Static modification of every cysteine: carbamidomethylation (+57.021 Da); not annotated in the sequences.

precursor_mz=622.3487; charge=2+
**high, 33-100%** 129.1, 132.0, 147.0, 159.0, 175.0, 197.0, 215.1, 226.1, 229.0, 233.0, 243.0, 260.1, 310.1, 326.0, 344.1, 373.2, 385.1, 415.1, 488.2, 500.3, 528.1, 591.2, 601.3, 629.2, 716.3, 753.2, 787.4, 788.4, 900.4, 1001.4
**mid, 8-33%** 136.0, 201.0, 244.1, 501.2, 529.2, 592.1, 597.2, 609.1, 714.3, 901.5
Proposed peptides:
#1 NQTIADLDILK (confident, 99%)
Modified residues: none
Elemental formula: C54H94N14O19
Explained intensity: 52%
Taxon: Trichodesmium erythraeum
Annotation: y1 = 147.0; y2 = 260.1; y3 = 373.2; y4 = 488.2; y5 = 601.3; y6 = 716.3; y7 = 787.4; y8 = 900.4; y9 = 1001.4; b2 = 243.0; b3 = 344.1; b5 = 528.1; b3-H2O = 326.0; a2 = 215.1; b5 isotope = 529.2; y7 isotope = 788.4; y8 isotope = 901.5

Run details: Sample species: Trichodesmium erythraeum IMS101. Recorded for this sample: strain: IMS101. The peptides come from proteins digested with trypsin. MS/MS acquired on Orbitrap Fusion. Fragment tolerance: 0.5 m/z.